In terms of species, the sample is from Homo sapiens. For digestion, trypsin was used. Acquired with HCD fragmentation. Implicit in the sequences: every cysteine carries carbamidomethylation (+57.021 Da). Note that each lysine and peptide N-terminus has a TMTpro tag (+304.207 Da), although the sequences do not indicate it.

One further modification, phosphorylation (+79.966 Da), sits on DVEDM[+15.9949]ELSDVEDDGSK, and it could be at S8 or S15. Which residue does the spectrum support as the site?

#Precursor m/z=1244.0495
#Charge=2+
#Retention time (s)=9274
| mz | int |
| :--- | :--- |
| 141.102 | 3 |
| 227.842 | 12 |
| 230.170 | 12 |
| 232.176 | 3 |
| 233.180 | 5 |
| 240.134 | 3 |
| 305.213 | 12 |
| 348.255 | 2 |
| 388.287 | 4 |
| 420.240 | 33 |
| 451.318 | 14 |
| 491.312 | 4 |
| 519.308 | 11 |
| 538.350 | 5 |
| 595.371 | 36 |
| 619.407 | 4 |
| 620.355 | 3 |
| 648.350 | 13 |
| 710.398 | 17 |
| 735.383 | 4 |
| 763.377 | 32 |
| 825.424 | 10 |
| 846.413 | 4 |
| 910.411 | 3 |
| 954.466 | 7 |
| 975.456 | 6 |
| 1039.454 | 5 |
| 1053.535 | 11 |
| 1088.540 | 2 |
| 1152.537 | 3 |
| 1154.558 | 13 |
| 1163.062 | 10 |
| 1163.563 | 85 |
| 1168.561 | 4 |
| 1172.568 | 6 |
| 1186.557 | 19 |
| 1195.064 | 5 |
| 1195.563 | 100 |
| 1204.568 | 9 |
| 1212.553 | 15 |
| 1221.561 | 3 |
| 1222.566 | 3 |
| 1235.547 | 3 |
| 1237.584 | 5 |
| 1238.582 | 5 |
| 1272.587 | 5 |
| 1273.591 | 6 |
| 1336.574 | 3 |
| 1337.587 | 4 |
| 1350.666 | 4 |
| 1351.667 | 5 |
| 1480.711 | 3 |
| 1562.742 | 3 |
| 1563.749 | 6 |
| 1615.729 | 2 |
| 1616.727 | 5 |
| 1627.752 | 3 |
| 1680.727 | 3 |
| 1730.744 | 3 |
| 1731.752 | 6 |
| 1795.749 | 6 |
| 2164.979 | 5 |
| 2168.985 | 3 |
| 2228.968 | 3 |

With the modification on S8 there is a fit to y3+ at 595.371, y4+ at 710.398 and y7+ at 1053.535; with it on S15 there is not. Answer: S8 (DVEDM[+15.9949]ELS[+79.9663]DVEDDGSK).

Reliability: 0.99
Peak labels: cleaved tag 305.21, b1+ 420.24, y1+ 451.32, a2+ 491.31, b2+ 519.31, y2+ 538.35, y3+ 595.37, a3+ 620.36, b3+ 648.35, y4+ 710.40, a4+ 735.38, b4+ 763.38, y5+ 825.42, b5-CH4SO+ 846.41, b5+ 910.41, y6+ 954.47, b6-CH4SO+ 975.46, b6+ 1039.45, y7+ 1053.54, b7-CH4SO+ 1088.54, b7+ 1152.54, y8+ 1168.56, precursor-H3PO4++ 1195.06, b8-H3PO4+ 1221.56, b8-H3PO4+ iso1 1222.57, y9-H3PO4+ 1237.58, y9-H3PO4+ iso1 1238.58, b9-H3PO4+ 1336.57, b9-H3PO4+ iso1 1337.59, y10-H3PO4+ 1350.67, y10-H3PO4+ iso1 1351.67